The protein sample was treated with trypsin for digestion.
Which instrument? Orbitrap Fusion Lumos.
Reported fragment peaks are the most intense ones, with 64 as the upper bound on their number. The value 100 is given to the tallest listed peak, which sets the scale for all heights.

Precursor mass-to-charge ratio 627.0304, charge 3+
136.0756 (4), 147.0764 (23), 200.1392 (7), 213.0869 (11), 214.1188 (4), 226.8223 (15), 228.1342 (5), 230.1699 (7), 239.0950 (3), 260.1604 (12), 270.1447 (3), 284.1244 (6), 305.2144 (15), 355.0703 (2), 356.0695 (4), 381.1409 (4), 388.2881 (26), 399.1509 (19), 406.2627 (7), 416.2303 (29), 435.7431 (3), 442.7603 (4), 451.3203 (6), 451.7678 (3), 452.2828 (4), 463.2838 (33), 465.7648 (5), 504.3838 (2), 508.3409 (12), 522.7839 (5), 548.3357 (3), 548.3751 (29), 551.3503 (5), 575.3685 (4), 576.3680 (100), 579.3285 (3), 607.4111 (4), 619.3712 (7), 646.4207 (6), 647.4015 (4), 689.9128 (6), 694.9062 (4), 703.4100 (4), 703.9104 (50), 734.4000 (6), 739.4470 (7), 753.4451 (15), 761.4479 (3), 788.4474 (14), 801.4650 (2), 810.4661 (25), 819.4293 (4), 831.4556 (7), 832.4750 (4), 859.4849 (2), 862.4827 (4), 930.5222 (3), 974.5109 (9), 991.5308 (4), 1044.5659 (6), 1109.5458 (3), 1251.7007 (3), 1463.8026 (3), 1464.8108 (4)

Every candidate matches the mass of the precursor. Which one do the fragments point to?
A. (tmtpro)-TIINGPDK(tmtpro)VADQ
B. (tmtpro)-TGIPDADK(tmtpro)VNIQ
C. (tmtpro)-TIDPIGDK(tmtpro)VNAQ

The answer is B, (tmtpro)-TGIPDADK(tmtpro)VNIQ.

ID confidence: confident, 99%
Peak identities: 147.0764 = y1, 260.1604 = y2, 406.2627 = b1, 463.2838 = b2, 576.3680 = b3, 788.4474 = b5, 859.4849 = b6, 974.5109 = b7, 703.9104 = b8^2+, 753.4451 = b9^2+, 810.4661 = b10^2+, 694.9062 = b8-18^2+, 801.4650 = b10-18^2+, 548.3751 = a3, 200.1392 = NI-28 internal, 213.0869 = PD internal, 214.1188 = VN internal, 228.1342 = NI internal, 284.1244 = PDA internal, 399.1509 = PDAD internal, 548.3357 = DK(tmtpro) internal, 619.3712 = ADK(tmtpro) internal, 646.4207 = K(tmtpro)VN internal, 647.4015 = DK(tmtpro)V internal, 734.4000 = DADK(tmtpro) internal, 761.4479 = DK(tmtpro)VN internal, 831.4556 = PDADK(tmtpro) internal, 930.5222 = PDADK(tmtpro)V internal, 305.2144 = tag ion